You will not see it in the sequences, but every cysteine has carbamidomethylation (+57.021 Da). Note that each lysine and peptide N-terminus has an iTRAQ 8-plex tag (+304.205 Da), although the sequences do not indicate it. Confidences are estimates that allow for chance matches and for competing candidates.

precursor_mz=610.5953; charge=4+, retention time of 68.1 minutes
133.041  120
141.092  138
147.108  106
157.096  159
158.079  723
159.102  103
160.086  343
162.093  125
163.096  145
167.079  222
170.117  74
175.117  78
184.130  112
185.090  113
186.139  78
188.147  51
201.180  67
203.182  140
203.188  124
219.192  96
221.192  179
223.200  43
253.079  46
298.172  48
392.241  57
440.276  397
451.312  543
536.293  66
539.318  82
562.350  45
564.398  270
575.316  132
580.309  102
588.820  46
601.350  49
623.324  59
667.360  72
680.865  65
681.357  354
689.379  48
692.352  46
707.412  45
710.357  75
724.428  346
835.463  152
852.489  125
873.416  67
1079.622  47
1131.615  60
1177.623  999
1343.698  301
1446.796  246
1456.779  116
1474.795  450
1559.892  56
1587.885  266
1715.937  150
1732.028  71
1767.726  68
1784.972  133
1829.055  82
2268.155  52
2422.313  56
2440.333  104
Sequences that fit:
#1 SNSM[Oxidation]SKTNIQCIK	confident
Calculated mass: 2438.3389 Da
Precursor error: +5.4 ppm
Explained intensity: 33%
Backbone bonds with an ion: 7 of 12
Protein: von Willebrand factor A domain-containing protein 5B1 (Vwa5b1, A9Z1V5)
Neutral mass: 2438.352 Da
Order not fixed by the main ion series: N2-T7
Peak assignments: 133.041 (immonium C(cam)), 392.241 (b1), 451.312 (y1), 564.398 (y2), 575.316 (b3-H2O), 680.865 (b7^2+), 707.412 (y3-NH3), 724.428 (y3), 835.463 (y4-NH3), 852.489 (y4), 1079.622 (y6), 1343.698 (b7-NH3), 1456.779 (b8-H2O), 1474.795 (b8), 1587.885 (b9), 1715.937 (b10), 1829.055 (y10-H2O)

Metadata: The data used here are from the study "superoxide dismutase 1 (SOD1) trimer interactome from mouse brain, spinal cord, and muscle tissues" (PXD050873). Material from Mus musculus was analysed. Peptides were generated by digestion with trypsin. Acquisition instrument: 5800 TOF/TOF.